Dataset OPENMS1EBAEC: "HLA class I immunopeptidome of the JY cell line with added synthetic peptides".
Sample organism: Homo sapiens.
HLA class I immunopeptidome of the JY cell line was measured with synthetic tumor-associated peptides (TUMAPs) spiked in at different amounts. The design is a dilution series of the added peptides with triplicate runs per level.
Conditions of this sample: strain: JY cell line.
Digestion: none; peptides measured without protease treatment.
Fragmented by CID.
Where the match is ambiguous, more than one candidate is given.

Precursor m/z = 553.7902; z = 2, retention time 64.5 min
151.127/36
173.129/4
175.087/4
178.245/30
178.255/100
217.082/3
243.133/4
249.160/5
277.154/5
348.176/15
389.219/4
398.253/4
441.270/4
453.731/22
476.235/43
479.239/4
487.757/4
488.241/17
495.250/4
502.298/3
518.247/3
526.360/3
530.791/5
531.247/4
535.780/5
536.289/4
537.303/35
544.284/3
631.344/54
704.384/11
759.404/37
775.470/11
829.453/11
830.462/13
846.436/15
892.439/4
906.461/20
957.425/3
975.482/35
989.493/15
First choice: FLQLETEQV
How sure: near certain, 99%
Precursor mass error: +0.3 ppm | Share of listed intensity explained: 20% | Cleavages seen: 4 of 8 | Organism: Homo sapiens | Precursor neutral mass: 1105.566 Da
Fragment annotation:
389.219,b3
476.235,y4
502.298,b4
631.344,b5
989.493,b8